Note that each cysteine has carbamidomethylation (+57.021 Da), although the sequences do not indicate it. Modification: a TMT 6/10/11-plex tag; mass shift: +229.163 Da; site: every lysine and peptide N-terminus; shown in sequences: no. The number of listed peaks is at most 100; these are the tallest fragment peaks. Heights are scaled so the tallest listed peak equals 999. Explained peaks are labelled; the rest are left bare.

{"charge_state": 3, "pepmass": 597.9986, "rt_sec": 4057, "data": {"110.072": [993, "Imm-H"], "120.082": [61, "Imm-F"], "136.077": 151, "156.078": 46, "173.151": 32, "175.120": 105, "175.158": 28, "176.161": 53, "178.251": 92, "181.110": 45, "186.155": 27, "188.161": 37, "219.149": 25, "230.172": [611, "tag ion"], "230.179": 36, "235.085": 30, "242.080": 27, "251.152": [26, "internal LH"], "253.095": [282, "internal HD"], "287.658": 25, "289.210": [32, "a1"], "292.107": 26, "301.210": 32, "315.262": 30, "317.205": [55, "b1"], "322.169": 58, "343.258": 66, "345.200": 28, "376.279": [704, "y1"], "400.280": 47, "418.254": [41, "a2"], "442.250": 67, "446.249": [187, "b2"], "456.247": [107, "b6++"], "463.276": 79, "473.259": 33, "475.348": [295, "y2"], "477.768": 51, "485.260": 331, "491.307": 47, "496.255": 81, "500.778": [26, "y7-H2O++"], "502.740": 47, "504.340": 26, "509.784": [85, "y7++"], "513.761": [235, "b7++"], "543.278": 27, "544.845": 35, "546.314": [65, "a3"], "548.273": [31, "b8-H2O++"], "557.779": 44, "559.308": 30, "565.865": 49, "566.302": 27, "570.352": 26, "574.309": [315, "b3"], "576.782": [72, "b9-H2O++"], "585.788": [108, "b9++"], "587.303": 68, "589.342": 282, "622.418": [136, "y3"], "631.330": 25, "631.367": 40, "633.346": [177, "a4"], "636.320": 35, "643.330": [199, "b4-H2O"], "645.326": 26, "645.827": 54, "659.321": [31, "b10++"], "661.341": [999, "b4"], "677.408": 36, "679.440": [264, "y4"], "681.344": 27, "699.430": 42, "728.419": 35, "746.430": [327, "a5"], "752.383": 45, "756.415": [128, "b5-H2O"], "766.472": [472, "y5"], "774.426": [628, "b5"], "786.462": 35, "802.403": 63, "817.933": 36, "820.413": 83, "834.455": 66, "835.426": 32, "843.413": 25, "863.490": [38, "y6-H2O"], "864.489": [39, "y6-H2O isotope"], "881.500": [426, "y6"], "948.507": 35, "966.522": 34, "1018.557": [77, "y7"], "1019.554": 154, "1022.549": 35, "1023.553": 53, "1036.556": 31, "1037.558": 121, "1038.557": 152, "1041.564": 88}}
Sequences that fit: {"SEQSLHDSGFVK": "99%"}
Modified residues: only the fixed ones; Molecular formula: C73[13C]8H128N18[15N]2O25; Calculated monoisotopic mass: 1790.9569 Da; Precursor mass error: +9.5 ppm; Share of listed intensity explained: 68%; Backbone bonds with an ion: 11 of 11; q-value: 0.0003; Specificity: one end was not made by the enzyme

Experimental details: The sample analysed here came from Desulfitobacterium hafniense DCB-2. Sample conditions: strain: DCB-2; material: cells; extract: OFF-Gel peptide fraction; fraction: 05. Enzymatic digestion was performed using trypsin. The instrument was Orbitrap Fusion Lumos, and the fragmentation method was HCD.